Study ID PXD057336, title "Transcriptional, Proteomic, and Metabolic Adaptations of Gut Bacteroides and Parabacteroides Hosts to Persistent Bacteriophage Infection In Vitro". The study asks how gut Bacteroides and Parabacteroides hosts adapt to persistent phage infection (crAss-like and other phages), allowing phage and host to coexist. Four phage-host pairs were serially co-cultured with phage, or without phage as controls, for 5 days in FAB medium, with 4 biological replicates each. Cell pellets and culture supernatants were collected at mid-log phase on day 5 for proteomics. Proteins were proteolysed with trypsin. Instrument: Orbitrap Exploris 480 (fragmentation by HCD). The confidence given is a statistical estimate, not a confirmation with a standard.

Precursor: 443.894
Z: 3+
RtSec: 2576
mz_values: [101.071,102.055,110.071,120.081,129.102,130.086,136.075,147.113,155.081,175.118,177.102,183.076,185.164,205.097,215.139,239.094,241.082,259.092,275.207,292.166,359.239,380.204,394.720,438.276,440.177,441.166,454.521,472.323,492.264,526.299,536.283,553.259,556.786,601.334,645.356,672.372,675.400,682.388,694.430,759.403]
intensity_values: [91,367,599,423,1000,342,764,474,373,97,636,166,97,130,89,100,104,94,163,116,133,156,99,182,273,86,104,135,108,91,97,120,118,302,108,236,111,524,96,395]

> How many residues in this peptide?
Residues: 11.

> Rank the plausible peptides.
QAEELSAYYKK
Estimated confidence: 0.99
Other candidates: -

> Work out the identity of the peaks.
y_1	147.113
y_2	275.207
y_4	601.334
y_5	672.372
y_6	759.403
y_6²⁺	380.204
y_1-H2O	129.102
y_1-NH3	130.086
y_8-H2O²⁺	492.264
y_9-H2O²⁺	556.786
b_2-NH3	183.076
b_4-H2O	440.177
b_4-NH3	441.166
b_5-H2O	553.259
a_1	101.071
internal EE-H2O	241.082
internal EE	259.092
internal YK	292.166
imm. E	102.055
imm. Y	136.075

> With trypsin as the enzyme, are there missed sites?
1; cleavage was missed after K10.